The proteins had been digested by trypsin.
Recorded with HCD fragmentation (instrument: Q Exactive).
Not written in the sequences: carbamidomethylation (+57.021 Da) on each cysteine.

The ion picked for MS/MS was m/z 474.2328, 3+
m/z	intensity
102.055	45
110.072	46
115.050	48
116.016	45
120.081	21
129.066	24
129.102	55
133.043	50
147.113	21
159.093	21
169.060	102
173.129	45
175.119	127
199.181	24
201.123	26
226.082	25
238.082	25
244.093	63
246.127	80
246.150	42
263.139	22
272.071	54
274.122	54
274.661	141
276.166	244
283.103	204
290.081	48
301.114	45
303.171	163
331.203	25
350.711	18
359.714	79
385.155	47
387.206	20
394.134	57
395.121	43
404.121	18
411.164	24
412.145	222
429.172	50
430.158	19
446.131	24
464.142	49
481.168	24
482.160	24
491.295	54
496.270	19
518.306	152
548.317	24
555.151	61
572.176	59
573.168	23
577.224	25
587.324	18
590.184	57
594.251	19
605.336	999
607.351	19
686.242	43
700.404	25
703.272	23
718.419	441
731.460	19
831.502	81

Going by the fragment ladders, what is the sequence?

The precursor appears at m/z 474.2328 with charge 3+; its neutral mass is 1419.677 Da.

y series | from C-terminus | start H2O + H+ (19.018):
y1 175.119: +156.101 = R
y2 276.166: +101.047 = T
y? 518.306: +242.140 = maybe E + L/I, or K + N; order not shown
y? 605.336: +87.030 = S
y? 718.419: +113.083 = L/I
y? 831.502: +113.083 = L/I
Delta mass, final y ion to intact peptide (MH+): 589.18 = residues not identified by this step

b ladder, starting at 1.007 for a proton, read from the N-terminus:
b? 301.114: +300.107 = maybe H + Y, or N + W; order not shown
b? 430.158: +129.044 = E
b? 590.184: +160.026 = C(+57.02)
b? 703.272: +113.088 = L/I

That gives [300.107]ECLLS[242.140]TR; these steps do not settle the rest. Read L as L or I.

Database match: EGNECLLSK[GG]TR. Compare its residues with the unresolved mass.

- EGN: calculated 300.107, observed 300.107
- K[GG]: calculated 242.138, observed 242.140
Its calculated mass is 1419.678 Da, and the precursor gives 1419.677.

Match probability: 0.99
Peak assignments: 102.055 (a1+); 133.043 (immonium C(cam)); 169.060 (b2-H2O+); 173.129 (internal-LS-CO); 175.119 (y1+); 201.123 (internal-LS); 226.082 (internal-NE-H2O); 244.093 (internal-NE); 246.127 (internal-CL-CO); 272.071 (internal-EC-H2O); 274.122 (internal-CL); 276.166 (y2+); 283.103 (b3-H2O+); 290.081 (internal-EC); 301.114 (b3+); 303.171 (y4++); 350.711 (y5-H2O++); 359.714 (y5++); 387.206 (internal-CLL); 404.121 (internal-NEC); 412.145 (b4-H2O+); 430.158 (b4+); 496.270 (y7++); 518.306 (y3+); 572.176 (b5-H2O+); 587.324 (y4-H2O+); 590.184 (b5+); 605.336 (y4+); 686.242 (b6-NH3+); 700.404 (y5-H2O+); 703.272 (b6+); 718.419 (y5+); 831.502 (y6+)